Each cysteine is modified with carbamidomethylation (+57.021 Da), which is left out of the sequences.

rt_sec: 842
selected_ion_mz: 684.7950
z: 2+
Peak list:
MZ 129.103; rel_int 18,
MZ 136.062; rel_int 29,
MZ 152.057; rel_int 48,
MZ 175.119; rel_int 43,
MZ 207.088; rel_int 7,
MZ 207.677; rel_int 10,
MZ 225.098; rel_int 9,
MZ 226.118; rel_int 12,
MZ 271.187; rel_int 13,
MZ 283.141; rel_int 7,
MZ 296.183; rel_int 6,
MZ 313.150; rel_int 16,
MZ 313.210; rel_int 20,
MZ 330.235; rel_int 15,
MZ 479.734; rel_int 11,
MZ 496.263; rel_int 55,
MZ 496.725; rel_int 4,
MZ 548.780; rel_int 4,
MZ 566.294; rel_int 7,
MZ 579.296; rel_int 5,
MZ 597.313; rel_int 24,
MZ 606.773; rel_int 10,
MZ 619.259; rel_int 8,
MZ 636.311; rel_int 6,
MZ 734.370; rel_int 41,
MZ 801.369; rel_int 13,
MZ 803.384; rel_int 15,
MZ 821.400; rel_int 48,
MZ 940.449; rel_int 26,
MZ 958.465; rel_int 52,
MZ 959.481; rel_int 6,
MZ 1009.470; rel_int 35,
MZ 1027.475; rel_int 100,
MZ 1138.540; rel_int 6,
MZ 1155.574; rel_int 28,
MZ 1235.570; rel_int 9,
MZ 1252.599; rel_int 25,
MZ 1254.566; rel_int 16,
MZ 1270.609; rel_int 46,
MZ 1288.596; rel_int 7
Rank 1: DKS(ph)HSHTPSHR
Estimated confidence: 99%
PTMs: phosphorylation on S3 | Monoisotopic mass: 1367.5732 Da | Mass error: +1.7 ppm | Backbone bonds with an ion: 6 of 10 | From protein: Serine/arginine repetitive matrix protein 2 (Srrm2, Q8BTI8) | Location: 468-478 | Taxon: Mus musculus | Measured neutral mass: 1367.575 Da | Order not shown by the fragments: D1-S3, P8-H10
Annotated peaks: 175.119 y1+; 207.088 int. HS-H2O; 225.098 int. HS; 226.118 b2-H2O+; 313.150 b3-H3PO4+; 479.734 y8++; 496.263 y4+; 579.296 y5-H2O+; 597.313 y5+; 734.370 y6+; 803.384 y7-H2O+; 821.400 y7+; 940.449 y8-H2O+; 958.465 y8+; 1027.475 y9-H3PO4+; 1155.574 y10-H3PO4+

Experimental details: Sample organism: Mus musculus. Proteolysis was carried out with trypsin. Note that the instrument was Q Exactive HF.